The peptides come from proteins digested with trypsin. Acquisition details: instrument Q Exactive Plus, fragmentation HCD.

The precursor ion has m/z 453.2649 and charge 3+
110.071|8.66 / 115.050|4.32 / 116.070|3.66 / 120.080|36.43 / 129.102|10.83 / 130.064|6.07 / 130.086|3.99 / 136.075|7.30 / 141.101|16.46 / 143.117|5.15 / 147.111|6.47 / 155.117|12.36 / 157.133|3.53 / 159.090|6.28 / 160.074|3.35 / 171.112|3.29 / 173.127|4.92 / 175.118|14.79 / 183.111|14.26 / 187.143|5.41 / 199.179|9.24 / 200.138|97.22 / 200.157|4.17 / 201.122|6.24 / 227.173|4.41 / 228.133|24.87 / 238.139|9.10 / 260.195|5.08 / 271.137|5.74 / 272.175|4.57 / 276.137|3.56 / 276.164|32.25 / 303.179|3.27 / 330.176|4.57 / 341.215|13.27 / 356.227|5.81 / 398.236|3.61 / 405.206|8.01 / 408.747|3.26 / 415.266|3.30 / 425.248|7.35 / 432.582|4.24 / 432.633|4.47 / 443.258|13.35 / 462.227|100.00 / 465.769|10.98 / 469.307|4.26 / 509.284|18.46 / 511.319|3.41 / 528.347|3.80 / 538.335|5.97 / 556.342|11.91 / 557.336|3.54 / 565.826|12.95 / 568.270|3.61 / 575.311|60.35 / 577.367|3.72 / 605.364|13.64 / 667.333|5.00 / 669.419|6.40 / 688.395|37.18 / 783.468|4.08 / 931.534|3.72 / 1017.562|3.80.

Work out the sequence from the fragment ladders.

The precursor, m/z 453.2649 with charge state 3+, has neutral mass 1356.773 Da.

For the y series, read from the C-terminus and start from water plus a proton (19.018):
y1 175.118: +156.100 = R
y2 276.164: +101.046 = T
y3 405.206: +129.042 = E
y4 462.227: +57.021 = G
y5 575.311: +113.084 = L/I
y6 688.395: +113.084 = L/I
y ion 1017.562: +329.167 = a gap of unknown composition
Intact peptide (MH+) less the final y ion: 340.22 = a gap of unknown composition

The b-ion series, read from the N-terminus, with a start of 1.007 (one proton):
b2 228.133: +227.126 = a gap (could be A + R, or L/I + N, or Q + V, in either order)
b3 341.215: +113.082 = L/I
b ion 783.468: +442.253 = a gap of unknown composition

What the steps support is [227.126]L[329.167]LLGETR; they leave the rest open. L = Leu or Ile.

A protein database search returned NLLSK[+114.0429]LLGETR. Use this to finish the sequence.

Gap 227.126 -> NL (227.127)
Gap 329.167 -> SK[+114.0429] (329.170)
Whole peptide: calculated 1356.773 Da, measured 1356.773.

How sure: 99%
Fragment annotation: 143.117: internal LG-CO, 171.112: internal LG, 173.127: internal LS-CO, 175.118: y1+, 183.111: internal LS-H2O, 199.179: internal LL-CO, 200.138: a2+, 201.122: internal LS, 227.173: internal LL, 228.133: b2+, 276.164: y2+, 330.176: internal SK[+114.0429], 341.215: b3+, 356.227: internal K[+114.0429]L, 405.206: y3+, 425.248: internal LSK[+114.0429]-H2O, 443.258: internal LSK[+114.0429], 462.227: y4+, 465.769: y7++, 469.307: internal K[+114.0429]LL, 509.284: y8++, 556.342: internal LLSK[+114.0429], 565.826: y9++, 575.311: y5+, 688.395: y6+, 783.468: b6+, 1017.562: y8+